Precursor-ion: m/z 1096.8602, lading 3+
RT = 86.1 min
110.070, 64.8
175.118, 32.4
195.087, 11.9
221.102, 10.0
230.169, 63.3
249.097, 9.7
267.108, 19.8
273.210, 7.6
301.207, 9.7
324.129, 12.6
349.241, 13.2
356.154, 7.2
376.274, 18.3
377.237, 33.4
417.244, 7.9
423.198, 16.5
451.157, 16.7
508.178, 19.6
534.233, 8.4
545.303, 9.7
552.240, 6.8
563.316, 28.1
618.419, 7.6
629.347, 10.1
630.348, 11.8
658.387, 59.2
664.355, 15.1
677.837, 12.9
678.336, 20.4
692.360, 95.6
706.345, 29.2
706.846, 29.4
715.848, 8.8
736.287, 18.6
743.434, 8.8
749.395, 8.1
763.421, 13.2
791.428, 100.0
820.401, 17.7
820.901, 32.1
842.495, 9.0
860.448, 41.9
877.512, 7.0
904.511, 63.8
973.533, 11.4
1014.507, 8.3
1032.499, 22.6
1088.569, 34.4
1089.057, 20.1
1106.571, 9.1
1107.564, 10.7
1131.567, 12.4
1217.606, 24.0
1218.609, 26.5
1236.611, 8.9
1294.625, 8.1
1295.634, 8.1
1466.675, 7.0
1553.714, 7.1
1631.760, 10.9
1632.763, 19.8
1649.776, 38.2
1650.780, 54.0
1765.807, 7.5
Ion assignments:
mz,ion
791.428,b(4)
692.360,b(3)
110.070,H immonium
904.511,b(5)
230.169,cleaved tag
658.387,y(5)
1650.780,y(15) isotope
860.448,y(7)
1649.776,y(15)
1088.569,b(7)
377.237,b(1)
175.118,y(1)
820.901,b(12)++ isotope
706.846,b(10)++ isotope
706.345,b(10)++
563.316,b(2)
1218.609,b(8) isotope
1217.606,b(8)
1032.499,y(9)
678.336,b(9)++ isotope
267.108,int. EH
1632.763,y(15)-NH3
820.401,b(12)++
451.157,int. S[Dehydrated]DEH
423.198,int. HGID
349.241,a(1)
677.837,b(9)++
324.129,int. EHG
1131.567,y(10)
195.087,int. HG
973.533,b(6)
1631.760,y(15)-H2O
545.303,y(4)
249.097,int. EH-H2O
1295.634,y(11) isotope
1294.625,y(11)
417.244,y(3)
356.154,int. PSGN
Proposed sequence: [TMT6plex]-FWEVIS[Dehydrated]DEHGIDPSGNYVGDSDLQLER (toss-up, 55%); else [TMT6plex]-FWEVISD[Dehydrated]EHGIDPSGNYVGDSDLQLER (long shot, 20%); else [TMT6plex]-FWEVISDE[Dehydrated]HGIDPSGNYVGDSDLQLER (long shot, 10%)
Neutral mass: 3287.559 Da

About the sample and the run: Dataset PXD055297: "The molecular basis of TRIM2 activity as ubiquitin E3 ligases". Species listed for the study: Homo sapiens and Mus musculus. Sample details: method: TMT isobaric labelling, high pH reversed-phase fractionation, nanoLC-MS/MS DDA; fraction: fraction 10. The proteins underwent trypsin digestion. The fragments were produced by HCD.